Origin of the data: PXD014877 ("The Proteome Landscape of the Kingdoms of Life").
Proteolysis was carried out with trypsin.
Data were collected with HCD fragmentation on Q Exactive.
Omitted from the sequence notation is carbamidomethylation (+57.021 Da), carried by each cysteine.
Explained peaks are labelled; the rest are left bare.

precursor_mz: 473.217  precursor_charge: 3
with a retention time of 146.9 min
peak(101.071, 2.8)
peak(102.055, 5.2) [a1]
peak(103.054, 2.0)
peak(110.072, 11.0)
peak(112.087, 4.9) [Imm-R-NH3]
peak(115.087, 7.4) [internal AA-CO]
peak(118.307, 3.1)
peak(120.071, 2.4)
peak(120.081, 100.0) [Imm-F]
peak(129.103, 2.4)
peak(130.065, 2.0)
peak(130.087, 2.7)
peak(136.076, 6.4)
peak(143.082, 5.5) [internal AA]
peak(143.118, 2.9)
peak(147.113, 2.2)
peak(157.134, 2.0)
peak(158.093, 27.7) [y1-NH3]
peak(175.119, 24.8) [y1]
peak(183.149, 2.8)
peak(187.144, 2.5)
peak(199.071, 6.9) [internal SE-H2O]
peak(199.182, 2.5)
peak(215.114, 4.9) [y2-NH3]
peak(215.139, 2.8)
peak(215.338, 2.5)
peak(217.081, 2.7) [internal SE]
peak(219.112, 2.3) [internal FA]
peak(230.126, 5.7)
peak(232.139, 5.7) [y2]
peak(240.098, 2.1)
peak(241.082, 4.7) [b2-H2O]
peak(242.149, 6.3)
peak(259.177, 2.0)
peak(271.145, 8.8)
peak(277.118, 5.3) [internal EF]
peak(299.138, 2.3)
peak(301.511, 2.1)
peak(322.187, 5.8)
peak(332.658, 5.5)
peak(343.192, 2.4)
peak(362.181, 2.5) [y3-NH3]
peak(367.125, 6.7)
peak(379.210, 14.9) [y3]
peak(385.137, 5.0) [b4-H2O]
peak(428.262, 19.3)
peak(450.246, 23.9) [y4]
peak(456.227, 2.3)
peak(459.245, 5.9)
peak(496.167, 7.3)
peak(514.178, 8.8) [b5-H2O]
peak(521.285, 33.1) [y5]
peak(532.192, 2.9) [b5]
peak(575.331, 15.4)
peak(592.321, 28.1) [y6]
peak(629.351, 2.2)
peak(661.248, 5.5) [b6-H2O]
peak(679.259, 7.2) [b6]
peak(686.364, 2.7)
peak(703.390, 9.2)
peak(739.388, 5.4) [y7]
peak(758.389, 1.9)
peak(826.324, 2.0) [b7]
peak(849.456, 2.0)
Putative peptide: EEGSEFFAAAFGR 0.99
Molecular formula: C64H88N16O21 | Theoretical neutral mass: 1416.6310 Da | Neutral mass: 1416.629 Da | Order not shown by the fragments: E1-E5